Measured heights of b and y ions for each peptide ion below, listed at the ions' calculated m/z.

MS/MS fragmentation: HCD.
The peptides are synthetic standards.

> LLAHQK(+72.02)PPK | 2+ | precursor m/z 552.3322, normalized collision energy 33
147.113	60	y1
227.175	396	b2
244.166	368	y2
341.218	999	y3
382.227	92	b6++
403.730	669	y6++
430.753	92	b7++
435.271	75	b4
439.248	582	y7++
495.790	311	y8++
541.334	291	y4
563.330	151	b5
669.393	290	y5
763.446	430	b6
806.452	285	y6
860.499	42	b7
877.489	550	y7
990.573	50	y8

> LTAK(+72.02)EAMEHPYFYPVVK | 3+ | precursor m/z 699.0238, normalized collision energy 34
147.113	549	y1
173.128	330	y3++
215.139	424	b2
246.181	492	y2
345.250	33	y3
409.210	187	b7++
442.302	746	y4
486.292	41	b4
506.779	160	y8++
575.308	116	y9++
605.366	221	y5
686.372	154	b6
705.350	79	y11++
740.868	236	y12++
745.853	43	b12++
752.434	195	y6
805.390	339	y13++
905.448	328	y14++
915.497	190	y7
940.966	237	y15++
991.490	156	y16++
1012.550	999	y8
1083.514	55	b9
1149.609	208	y9
1278.652	86	y10
1409.692	78	y11
1480.729	94	y12
1609.772	86	y13
1653.762	45	b13

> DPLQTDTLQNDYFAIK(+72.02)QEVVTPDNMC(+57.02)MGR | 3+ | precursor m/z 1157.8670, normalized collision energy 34
175.119	999	y1
213.087	182	b2
326.171	161	b3
454.230	123	b4
555.277	188	b5
884.436	140	b8
1012.495	273	b9
1241.564	186	b11

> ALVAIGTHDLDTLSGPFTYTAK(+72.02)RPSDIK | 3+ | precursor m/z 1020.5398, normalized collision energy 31
147.113	463	y1
185.128	533	b2
260.197	999	y2
284.197	537	b3
355.234	711	b4
358.208	55	y6++
382.227	5	b8++
462.256	7	y4
468.318	108	b5
493.785	22	y8++
525.340	39	b6
544.309	23	y9++
553.796	39	b11++
559.309	175	y5
604.320	63	b12++
625.841	48	y10++
626.387	47	b7
676.364	54	y11++
704.378	14	b14++
715.410	119	y6
732.888	11	b15++
749.899	32	y12++
763.446	6	b8
781.415	39	b16++
798.425	201	y13++
826.936	176	y14++
870.452	90	y15++
878.473	34	b9
915.526	93	y7
986.563	140	y8
1035.031	27	y18++
1037.528	20	b20++
1087.611	181	y9
1091.573	146	y19++
1106.584	117	b11
1149.087	173	y20++
1207.632	34	b12
1217.616	274	y21++
1250.674	177	y10
1251.155	116	b23++
1268.140	124	y22++
1296.651	291	y23++
1320.716	71	b13
1343.198	9	b25++
1351.722	63	y11
1353.193	54	y24++
1388.711	192	y25++
1400.711	213	b26++
1407.748	56	b14
1438.245	34	y26++
1457.253	42	b27++
1464.769	113	b15
1498.790	20	y12
1595.843	61	y13
1652.864	48	y14
1708.891	31	b17
1739.896	30	y15
1954.028	12	y17

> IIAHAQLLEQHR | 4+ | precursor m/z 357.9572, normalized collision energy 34
156.593	51	y2++
175.119	999	y1
220.622	8	y3++
227.175	44	b2
285.143	20	y4++
298.213	9	b3
312.178	305	y2
341.685	24	y5++
377.872	21	y9+++
435.271	17	b4
440.236	524	y3
497.775	14	y8++
506.309	15	b5
566.305	32	y9++
569.279	941	y4
634.367	210	b6
682.363	411	y5
747.451	30	b7
795.447	215	y6
923.506	107	y7
994.543	180	y8

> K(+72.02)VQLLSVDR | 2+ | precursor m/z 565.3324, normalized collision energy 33
175.119	477	y1
300.192	148	b2
327.713	476	b5++
428.250	999	b3
541.334	856	b4
654.419	631	b5
741.451	174	b6

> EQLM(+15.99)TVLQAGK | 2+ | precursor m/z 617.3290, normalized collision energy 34
147.113	545	y1
204.134	238	y2
258.108	355	b2
275.171	999	y3
371.193	44	b3
403.230	250	y4
516.314	416	y5
615.382	185	y6
716.430	490	y7
863.466	208	y8
976.550	144	y9

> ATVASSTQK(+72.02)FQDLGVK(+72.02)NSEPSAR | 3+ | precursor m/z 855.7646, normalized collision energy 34
173.092	79	b2
175.119	179	y1
246.156	40	y2
272.160	139	b3
333.188	30	y3
343.198	108	b4
430.241	999	y4
473.746	14	b9++
480.741	87	y8++
517.262	60	b6
530.275	22	y9++
559.283	187	y5
618.309	12	b7
646.315	357	y6
668.823	17	b12++
746.368	56	b8
760.358	805	y7
903.468	12	b16++
910.463	38	y15++
946.484	120	b9
960.474	835	y8
960.489	835	b17++
974.492	12	y16++
1059.543	194	y9
1068.526	26	b19++
1068.532	26	y18++
1093.552	40	b10
1116.564	755	y10
1229.648	135	y11
1336.638	57	b12
1344.675	161	y12
1472.734	71	y13
1506.743	15	b14
1619.802	65	y14

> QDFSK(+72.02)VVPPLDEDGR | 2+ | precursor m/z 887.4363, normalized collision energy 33
175.119	15	y1
232.140	135	y2
244.093	61	b2
347.167	20	y3
391.161	68	b3
401.190	2	y7++
449.717	24	y8++
476.210	75	y4
478.193	27	b4
591.237	27	y5
678.309	35	b5
704.321	14	y6
714.356	7	b12++
777.378	36	b6
801.374	75	y7
876.446	10	b7
898.427	999	y8
997.495	300	y9
1096.563	190	y10
1296.679	49	y11
1383.711	67	y12
1530.780	15	y13

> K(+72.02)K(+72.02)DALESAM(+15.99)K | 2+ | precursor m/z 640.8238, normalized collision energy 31
147.113	623	y1
294.148	520	y2
365.185	205	y3
383.194	58	y7++
401.239	665	b2
415.219	13	b6++
452.217	579	y4
458.735	48	b7++
516.266	373	b3
581.260	224	y5
587.304	252	b4
694.344	138	y6
700.388	147	b5
765.381	287	y7
829.430	145	b6
880.408	999	y8
916.462	72	b7
987.499	18	b8
1080.524	201	y9
1134.535	68	b9

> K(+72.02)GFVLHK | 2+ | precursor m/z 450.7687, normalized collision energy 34
147.113	470	y1
258.145	440	b2
284.172	999	y2
377.716	10	b6++
397.256	396	y3
405.213	887	b3
496.324	196	y4
504.282	220	b4
617.366	68	b5
643.393	303	y5
700.414	792	y6
754.425	73	b6

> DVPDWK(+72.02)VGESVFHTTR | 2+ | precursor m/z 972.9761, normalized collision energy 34
175.119	95	y1
215.103	52	b2
276.167	49	y2
312.155	22	b3
377.214	113	y3
427.182	20	b4
514.273	107	y4
613.262	35	b5
661.342	123	y5
666.849	17	y11++
759.889	61	y12++
760.410	80	y6
813.378	83	b6
817.402	13	y13++
847.442	175	y7
865.928	212	y14++
912.446	14	b7
976.485	83	y8
1033.506	999	y9
1132.575	701	y10
1332.691	310	y11
1518.770	60	y12
1633.797	59	y13
1730.850	59	y14